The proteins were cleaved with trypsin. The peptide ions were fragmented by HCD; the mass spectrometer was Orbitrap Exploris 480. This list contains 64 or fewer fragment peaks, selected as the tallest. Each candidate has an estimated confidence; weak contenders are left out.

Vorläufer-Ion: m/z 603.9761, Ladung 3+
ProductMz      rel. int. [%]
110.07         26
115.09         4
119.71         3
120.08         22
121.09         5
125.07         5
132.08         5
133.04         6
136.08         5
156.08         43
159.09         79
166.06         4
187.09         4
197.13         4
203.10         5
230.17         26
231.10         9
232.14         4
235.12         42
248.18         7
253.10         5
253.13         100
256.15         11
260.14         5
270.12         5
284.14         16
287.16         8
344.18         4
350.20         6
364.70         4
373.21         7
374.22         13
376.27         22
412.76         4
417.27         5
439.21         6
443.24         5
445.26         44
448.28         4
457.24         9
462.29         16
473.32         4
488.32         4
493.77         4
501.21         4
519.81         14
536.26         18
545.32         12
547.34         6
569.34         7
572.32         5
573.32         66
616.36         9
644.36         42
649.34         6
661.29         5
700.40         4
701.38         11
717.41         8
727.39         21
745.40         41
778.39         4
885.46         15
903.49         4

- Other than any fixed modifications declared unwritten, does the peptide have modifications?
  Yes, the peptide is modified: a TMT 6/10/11-plex tag on the N-terminus.

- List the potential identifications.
  [TMT6plex]-SGAQATWTELPWPH
ID confidence: 0.99

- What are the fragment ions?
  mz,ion
156.08,y1
253.13,y2
439.21,y3
536.26,y4
649.34,y5
778.39,y6
374.22,b2
445.26,b3
573.32,b4
644.36,b5
745.40,b6
235.12,y2-H2O
727.39,b6-H2O
417.27,a3
545.32,a4
616.36,a5
717.41,a6
203.10,internal TE-CO
231.10,internal TE
256.15,internal PW-CO
284.14,internal PW
344.18,internal TEL
110.07,imm. H
159.09,imm. W
230.17,whole tag

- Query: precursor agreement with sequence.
  Computed m/z 603.9756, giving +0.9 ppm error.